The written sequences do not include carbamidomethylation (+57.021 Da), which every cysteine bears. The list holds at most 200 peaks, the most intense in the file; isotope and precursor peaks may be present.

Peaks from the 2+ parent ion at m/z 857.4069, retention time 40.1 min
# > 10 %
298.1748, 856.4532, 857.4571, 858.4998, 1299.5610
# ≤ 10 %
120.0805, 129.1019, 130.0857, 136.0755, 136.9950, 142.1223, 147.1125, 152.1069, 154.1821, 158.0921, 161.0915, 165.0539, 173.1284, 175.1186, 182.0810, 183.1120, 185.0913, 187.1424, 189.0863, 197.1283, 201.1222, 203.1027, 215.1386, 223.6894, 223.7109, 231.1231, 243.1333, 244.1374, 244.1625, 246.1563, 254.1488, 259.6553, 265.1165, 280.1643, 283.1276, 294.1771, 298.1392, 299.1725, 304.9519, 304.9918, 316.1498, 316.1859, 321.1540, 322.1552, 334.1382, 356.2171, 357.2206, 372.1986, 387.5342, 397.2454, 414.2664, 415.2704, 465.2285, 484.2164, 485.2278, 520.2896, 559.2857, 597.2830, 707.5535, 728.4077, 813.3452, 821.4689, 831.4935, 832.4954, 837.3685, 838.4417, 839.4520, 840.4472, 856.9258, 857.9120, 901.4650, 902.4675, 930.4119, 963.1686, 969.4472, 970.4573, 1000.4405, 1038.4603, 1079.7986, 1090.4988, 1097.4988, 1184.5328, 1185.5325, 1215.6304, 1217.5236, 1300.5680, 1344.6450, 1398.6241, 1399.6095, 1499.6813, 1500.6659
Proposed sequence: LTTVDSQRPGGMTSTY - very strong, 99%
Precursor mass error: -2.7 ppm
Intensity explained: 34%
Bonds covered: 10 of 15
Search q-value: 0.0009
Source protein: Transcription elongation factor SPT5 (Supt5h, O55201)
Residues: 744-759
Taxon: Mus musculus
Order not fixed by the main ion series: L1-T2, P9-T13
Interpreted peaks: 182.08 y1; 283.13 y2; 813.35 y8; 969.45 y9; 485.23 y9 2+; 1097.50 y10; 1184.53 y11; 1299.56 y12; 1398.62 y13; 1499.68 y14; 215.14 b2; 316.19 b3; 901.47 b8; 1344.65 b13; 265.12 y2-H2O; 197.13 b2-H2O; 298.17 b3-H2O; 397.25 b4-H2O; 187.14 a2; 161.09 internal-TS-CO; 173.13 internal-TV-CO; 183.11 internal-TV-H2O; 185.09 internal-TT-H2O; 189.09 internal-TS; 201.12 internal-TV; 203.10 internal-TT; 298.14 internal-TVD-H2O; 316.15 internal-TVD; 372.20 internal-SQR; 136.08 Imm-Y; 902.47 b8 13C; 970.46 y9 13C; 1185.53 y11 13C; 1300.57 y12 13C

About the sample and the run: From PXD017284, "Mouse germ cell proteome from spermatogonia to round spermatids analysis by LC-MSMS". The sample originates from Mus musculus. Conditions of this sample: material: male germ cells; fraction: fraction 2. Peptides were generated by digestion with trypsin. These are HCD spectra acquired on Q Exactive HF.